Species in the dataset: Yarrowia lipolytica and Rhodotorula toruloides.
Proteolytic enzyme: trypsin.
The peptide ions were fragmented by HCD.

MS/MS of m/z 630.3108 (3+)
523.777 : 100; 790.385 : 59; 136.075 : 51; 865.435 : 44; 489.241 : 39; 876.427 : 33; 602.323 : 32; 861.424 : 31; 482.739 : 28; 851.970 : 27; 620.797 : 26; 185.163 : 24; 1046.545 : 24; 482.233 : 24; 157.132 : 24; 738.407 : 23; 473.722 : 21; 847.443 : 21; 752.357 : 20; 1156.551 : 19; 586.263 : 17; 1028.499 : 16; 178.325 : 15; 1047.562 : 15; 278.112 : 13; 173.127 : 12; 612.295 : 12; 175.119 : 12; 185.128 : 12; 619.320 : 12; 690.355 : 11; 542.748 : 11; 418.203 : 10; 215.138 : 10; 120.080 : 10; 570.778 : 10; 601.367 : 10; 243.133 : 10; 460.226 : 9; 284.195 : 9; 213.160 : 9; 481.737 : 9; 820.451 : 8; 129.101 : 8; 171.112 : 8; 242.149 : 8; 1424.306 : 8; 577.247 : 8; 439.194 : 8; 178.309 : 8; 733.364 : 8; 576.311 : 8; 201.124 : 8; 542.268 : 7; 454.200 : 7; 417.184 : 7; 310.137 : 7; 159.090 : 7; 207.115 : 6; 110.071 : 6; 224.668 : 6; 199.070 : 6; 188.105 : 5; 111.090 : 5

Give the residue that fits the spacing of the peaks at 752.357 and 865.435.
The spacing of 113.078 matches leucine or isoleucine (L/I), whose residue mass is 113.084.

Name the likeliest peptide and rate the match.
GLHLSEDIYAGMLANER (98%)

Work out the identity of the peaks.
175.12 y1 +R, 418.20 y3 +NE, 489.24 y4 +A, 602.32 y5 +L, 733.36 y6 +M, 790.39 y7 +G, 861.42 y8 +A, 171.11 b2 +GL, 752.36 b7, 865.44 b8 +I, 1028.50 b9 +Y, 1156.55 b11 +AG, 619.32 b6-H2O, 110.07 Imm-H, 136.08 Imm-Y